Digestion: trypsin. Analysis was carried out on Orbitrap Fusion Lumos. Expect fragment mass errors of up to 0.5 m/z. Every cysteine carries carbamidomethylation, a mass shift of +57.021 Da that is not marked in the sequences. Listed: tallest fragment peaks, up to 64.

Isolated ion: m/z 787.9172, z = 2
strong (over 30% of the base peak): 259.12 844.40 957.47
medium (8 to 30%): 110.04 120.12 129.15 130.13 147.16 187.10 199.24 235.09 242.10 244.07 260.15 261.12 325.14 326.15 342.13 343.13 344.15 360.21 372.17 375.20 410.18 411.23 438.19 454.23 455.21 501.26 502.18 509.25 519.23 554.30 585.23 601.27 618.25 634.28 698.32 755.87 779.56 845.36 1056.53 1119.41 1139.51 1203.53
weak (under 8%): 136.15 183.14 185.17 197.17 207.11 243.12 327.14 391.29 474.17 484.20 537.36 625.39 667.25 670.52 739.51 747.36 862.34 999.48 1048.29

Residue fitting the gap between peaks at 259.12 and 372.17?
A gap of 113.05 fits leucine or isoleucine (L/I), residue mass 113.08.

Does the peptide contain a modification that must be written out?
Affirmative: oxidation on M5.

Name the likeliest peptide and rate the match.
SGNLM[+15.9949]VLPLDQMLK
Confidence in the match: 0.99
Could also be: n/a

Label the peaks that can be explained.
  147.16 y1+
  260.15 y2+
  391.29 y3+
  634.28 y5+
  747.36 y6+
  844.40 y7+
  957.47 y8+
  1203.53 y10+
  259.12 b3+
  372.17 b4+
  618.25 b6+
  129.15 y1-H2O+
  601.27 b6-NH3+
  242.10 b3-NH3+ or y2-H2O+
  501.26 y4-H2O+ or b5-H2O+
  502.18 b5-NH3+ or y4-NH3+
  519.23 b5+ or y4+
  1056.53 y9+ or b10+
  845.36 y7+ iso1